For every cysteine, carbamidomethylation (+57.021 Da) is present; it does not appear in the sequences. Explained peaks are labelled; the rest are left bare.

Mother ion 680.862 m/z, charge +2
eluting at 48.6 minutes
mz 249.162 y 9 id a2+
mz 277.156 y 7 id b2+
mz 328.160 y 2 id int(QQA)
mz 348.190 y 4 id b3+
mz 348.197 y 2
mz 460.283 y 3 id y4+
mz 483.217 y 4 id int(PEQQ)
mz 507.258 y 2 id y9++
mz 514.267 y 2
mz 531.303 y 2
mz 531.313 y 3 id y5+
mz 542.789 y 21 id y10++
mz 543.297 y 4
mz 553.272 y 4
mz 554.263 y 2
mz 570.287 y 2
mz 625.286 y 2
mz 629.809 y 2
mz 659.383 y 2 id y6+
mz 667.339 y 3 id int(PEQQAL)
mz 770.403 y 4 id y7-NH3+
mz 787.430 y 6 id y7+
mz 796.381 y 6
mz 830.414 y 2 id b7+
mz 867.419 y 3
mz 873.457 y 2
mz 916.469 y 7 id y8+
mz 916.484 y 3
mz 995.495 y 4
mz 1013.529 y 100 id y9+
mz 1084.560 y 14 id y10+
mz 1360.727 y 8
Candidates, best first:
* LYAPEQQALEAK | almost certain, 99%
Elemental formula: C61H97N15O20
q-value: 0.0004
Neutral mass: 1359.709 Da

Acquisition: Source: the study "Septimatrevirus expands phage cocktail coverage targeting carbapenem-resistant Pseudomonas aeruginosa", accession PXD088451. The protease here was trypsin. For these measurements the instrument was timsTOF HT.